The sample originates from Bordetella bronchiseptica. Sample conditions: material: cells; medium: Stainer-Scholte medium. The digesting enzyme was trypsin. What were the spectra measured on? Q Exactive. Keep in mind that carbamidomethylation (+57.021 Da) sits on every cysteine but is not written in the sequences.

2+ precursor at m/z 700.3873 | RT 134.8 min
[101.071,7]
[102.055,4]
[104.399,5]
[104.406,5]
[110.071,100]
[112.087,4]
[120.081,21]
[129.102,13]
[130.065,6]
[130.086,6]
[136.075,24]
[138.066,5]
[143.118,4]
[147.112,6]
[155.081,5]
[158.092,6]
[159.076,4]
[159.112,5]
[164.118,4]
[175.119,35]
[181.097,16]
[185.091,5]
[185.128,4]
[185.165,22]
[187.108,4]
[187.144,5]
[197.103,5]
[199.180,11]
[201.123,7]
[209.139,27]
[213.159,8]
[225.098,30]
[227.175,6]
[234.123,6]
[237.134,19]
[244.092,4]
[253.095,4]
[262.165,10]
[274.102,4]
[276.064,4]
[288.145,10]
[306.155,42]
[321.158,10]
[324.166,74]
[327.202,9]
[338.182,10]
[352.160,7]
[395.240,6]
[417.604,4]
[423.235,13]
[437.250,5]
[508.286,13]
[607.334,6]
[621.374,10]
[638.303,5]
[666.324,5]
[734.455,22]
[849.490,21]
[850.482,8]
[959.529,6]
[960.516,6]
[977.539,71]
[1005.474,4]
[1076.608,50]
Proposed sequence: VSHVQDLIAVYR (near certain)
Mods: none; Monoisotopic mass: 1398.7619 Da; Explained intensity: 75%; Backbone bonds with an ion: 10 of 11; Protein: 4-hydroxy-3-methylbut-2-en-1-yl diphosphate synthase (flavodoxin) (ispG, Q7WHN0)
Identified fragments: {"H immonium": 110.071, "b3": 324.166, "y8": 977.539, "y9": 1076.608, "b3-H2O": 306.155, "y1": 175.119, "internal SH": 225.098, "internal HV-CO": 209.139, "Y immonium": 136.075, "y6": 734.455, "y7": 849.490, "internal HV": 237.134, "b4": 423.235, "y4": 508.286, "internal LI-CO": 199.180, "y5": 621.374, "y2": 338.182, "y2-NH3": 321.158, "Q immonium": 101.071, "y1-NH3": 158.092, "y8-NH3": 960.516, "a4": 395.240, "y8-H2O": 959.529, "internal LI": 227.175, "y10 2+": 607.334, "b6": 666.324, "internal SH-CO": 197.103, "a2": 159.112, "y3": 437.250, "b2": 187.108, "internal QD": 244.092, "R-NH3 immonium": 112.087, "internal IA": 185.128}